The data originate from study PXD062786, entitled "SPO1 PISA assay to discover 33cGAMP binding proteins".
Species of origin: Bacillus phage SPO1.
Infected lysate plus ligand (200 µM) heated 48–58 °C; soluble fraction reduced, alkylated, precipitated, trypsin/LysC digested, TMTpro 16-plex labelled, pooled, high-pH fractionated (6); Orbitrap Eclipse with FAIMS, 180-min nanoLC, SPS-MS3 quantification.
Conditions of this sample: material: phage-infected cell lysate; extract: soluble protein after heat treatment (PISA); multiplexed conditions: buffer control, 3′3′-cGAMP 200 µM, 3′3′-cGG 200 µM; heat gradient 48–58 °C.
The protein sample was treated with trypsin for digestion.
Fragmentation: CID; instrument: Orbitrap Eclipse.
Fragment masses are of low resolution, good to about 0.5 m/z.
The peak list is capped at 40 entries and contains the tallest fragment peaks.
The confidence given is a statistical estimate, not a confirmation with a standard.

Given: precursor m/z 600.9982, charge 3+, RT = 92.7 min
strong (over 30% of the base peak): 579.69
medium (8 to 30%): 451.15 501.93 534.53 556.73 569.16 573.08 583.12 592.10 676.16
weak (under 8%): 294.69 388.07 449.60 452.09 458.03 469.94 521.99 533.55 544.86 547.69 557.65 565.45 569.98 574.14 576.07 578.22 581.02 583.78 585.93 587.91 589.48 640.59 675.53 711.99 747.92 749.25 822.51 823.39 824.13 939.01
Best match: (tmtpro)-M(ox)LFSGEEVHK(tmtpro)
Est. probability: 90%
Alternative assignments: -
Molecular formula: C68[13C]14H131N15[15N]4O23S; Share of listed intensity explained: 11%; Bond coverage: 2 of 9; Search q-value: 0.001; Residues whose order the peaks leave open: M1-S4, G5-H9
Fragment annotation: y1 = 451.15, y6(2+) = 501.93, b9(2+) = 676.16